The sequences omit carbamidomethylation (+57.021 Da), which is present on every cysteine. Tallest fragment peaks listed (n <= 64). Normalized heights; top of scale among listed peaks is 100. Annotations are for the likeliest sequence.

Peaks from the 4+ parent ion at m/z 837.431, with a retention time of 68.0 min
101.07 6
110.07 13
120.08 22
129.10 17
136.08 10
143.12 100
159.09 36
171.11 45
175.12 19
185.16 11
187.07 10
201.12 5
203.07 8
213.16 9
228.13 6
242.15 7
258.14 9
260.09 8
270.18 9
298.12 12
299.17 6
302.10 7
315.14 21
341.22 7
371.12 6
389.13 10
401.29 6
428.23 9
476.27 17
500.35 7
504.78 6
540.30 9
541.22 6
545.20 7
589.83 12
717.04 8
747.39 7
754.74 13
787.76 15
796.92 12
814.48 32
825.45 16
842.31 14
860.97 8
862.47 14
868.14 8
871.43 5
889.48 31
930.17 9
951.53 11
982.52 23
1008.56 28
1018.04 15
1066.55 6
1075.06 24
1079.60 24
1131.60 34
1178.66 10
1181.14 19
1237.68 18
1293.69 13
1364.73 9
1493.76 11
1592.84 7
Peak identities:
175.12	y_1 +R
401.29	y_3 +LI
500.35	y_4 +V
814.48	y_7 +GQE
951.53	y_8 +H
476.27	y_8²⁺
1008.56	y_9 +G
504.78	y_9²⁺
1079.60	y_10 +A
540.30	y_10²⁺
1178.66	y_11 +V
589.83	y_11²⁺
1293.69	y_12 +D
1364.73	y_13 +A
1493.76	y_14 +E
747.39	y_14²⁺
1592.84	y_15 +V
796.92	y_15²⁺
860.97	y_16²⁺ +K
889.48	y_17²⁺ +G
982.52	y_18²⁺ +W
1018.04	y_19²⁺ +A
1075.06	y_20²⁺ +N
717.04	y_20³⁺
1131.60	y_21²⁺ +L
754.74	y_21³⁺
1181.14	y_22²⁺ +V
787.76	y_22³⁺
1237.68	y_23²⁺ +L
825.45	y_23³⁺
868.14	y_24³⁺ +Q
930.17	y_25³⁺ +W
171.11	b_2 +GL
258.14	b_3 +S
1066.55	y_20-NH3²⁺
541.22	b_6-H2O
143.12	a_2
185.16	internal LV-CO
187.07	internal GE
201.12	internal LS
203.07	internal SD
213.16	internal LV
228.13	internal LN
242.15	internal QL
260.09	internal SDG
299.17	internal LNA
302.10	internal DGE
315.14	internal WQ
341.22	internal QLV
389.13	internal SDGE
428.23	internal WQL
101.07	Imm-Q
110.07	Imm-H
159.09	Imm-W
Candidate sequences: {"GLSDGEWQLVLNAWGKVEADVAGHGQEVLIR": 0.99}
Backbone bonds with an ion: 24 of 30
Observed mass: 3345.695 Da
Order not fixed by the main ion series: G1-L2, D4-E6, G25-E27

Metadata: For digestion, trypsin was used. Which instrument? Q Exactive HF-X.